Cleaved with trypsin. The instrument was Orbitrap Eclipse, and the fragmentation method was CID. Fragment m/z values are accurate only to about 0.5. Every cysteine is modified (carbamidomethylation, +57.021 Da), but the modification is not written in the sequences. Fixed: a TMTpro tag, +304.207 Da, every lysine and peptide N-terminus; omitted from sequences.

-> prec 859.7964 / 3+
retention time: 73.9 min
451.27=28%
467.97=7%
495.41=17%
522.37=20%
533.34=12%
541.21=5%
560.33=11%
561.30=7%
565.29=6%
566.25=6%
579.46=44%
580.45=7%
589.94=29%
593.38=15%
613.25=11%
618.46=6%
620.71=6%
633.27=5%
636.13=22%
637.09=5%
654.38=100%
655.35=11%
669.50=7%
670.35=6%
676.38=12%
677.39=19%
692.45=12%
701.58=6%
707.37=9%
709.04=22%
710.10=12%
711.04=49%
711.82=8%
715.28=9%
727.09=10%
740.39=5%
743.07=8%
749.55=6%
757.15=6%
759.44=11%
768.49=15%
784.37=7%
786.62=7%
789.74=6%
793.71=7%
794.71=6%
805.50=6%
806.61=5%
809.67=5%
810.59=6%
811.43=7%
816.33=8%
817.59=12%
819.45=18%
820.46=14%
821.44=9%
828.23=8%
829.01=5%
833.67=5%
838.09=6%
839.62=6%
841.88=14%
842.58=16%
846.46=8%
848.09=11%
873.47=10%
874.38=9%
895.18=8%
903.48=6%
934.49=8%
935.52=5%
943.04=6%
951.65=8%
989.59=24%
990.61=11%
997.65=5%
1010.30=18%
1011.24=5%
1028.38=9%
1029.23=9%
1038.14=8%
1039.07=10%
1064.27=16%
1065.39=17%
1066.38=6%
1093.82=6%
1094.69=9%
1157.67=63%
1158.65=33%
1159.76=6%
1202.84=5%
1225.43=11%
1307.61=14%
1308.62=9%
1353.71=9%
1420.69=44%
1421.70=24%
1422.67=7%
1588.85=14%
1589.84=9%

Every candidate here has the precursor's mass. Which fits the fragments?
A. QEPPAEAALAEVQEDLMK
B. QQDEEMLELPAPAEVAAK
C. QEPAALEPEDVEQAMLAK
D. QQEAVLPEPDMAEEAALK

(B)
Count the b and y ions that match: 4 for A, 20 for B, 5 for C and 2 for D.

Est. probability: 0.99
Peak labels:
m/z 654.38: b8 2+
m/z 1157.67: y9
m/z 711.04: b9 2+
m/z 1420.69: b9
m/z 579.46: y9 2+
m/z 1158.65: y9 13C
m/z 451.27: y1
m/z 989.59: y7
m/z 1421.70: b9 13C
m/z 636.13: y10 2+
m/z 522.37: y2
m/z 1065.39: b6
m/z 495.41: y7 2+
m/z 1064.27: b17 2+ or y17-H2O 2+
m/z 593.38: y3
m/z 1307.61: b8
m/z 1588.85: b11
m/z 692.45: y4
m/z 533.34: a2
m/z 676.38: b3
m/z 759.44: b10 2+
m/z 990.61: y7 13C
m/z 1308.62: b8 13C
m/z 1589.84: b11 13C
m/z 1028.38: b16 2+
m/z 934.49: b5
m/z 951.65: y15 2+
m/z 1066.38: b6 13C
m/z 805.50: b4
m/z 757.15: y12 2+
m/z 935.52: b5 13C